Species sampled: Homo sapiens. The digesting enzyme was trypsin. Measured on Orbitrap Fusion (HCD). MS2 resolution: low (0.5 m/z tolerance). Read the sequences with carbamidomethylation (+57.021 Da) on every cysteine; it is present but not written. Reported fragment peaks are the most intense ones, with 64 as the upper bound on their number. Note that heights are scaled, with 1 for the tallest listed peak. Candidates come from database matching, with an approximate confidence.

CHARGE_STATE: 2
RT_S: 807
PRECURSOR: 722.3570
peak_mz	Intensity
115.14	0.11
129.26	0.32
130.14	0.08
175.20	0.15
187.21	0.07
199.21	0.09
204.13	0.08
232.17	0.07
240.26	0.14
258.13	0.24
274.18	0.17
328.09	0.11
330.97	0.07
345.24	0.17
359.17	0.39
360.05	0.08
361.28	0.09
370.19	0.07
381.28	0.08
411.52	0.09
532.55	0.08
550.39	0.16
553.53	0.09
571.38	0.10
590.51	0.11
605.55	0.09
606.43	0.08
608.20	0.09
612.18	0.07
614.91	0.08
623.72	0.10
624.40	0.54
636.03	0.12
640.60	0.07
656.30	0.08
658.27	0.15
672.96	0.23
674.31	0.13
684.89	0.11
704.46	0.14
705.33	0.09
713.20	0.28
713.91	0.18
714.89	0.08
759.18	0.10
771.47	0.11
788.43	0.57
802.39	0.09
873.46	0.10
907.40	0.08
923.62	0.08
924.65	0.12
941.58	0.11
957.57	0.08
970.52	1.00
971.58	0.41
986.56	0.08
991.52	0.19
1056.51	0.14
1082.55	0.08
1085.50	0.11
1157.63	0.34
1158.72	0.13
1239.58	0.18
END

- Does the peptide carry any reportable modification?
  No.

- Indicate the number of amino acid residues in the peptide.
  It contains 13 residues.

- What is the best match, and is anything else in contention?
  ESEKPAQSLDPSR
Assignment confidence: firm

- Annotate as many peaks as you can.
  y1 at 175.20; y3 at 359.17; y6 at 674.31; y7 at 802.39; y8 at 873.46; y9 at 970.52; b5 at 571.38; b10 at 1085.50; y6-H2O at 656.30; b2-H2O at 199.21; b3-H2O at 328.09; b6-H2O at 624.40; precursor-H2O²⁺ at 713.20; y3 13C at 360.05; y9 13C at 971.58

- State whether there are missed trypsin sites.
  There are none.

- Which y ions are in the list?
  y1, y3, y6, y7, y8 and y9.

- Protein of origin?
  Protein phosphatase 1 regulatory subunit 12C (PPP1R12C, Q9BZL4), residues 580 to 592.

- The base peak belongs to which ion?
  The signal at m/z 970.52 corresponds to y9, namely the last 9 residues (PAQSLDPSR), charge 1+.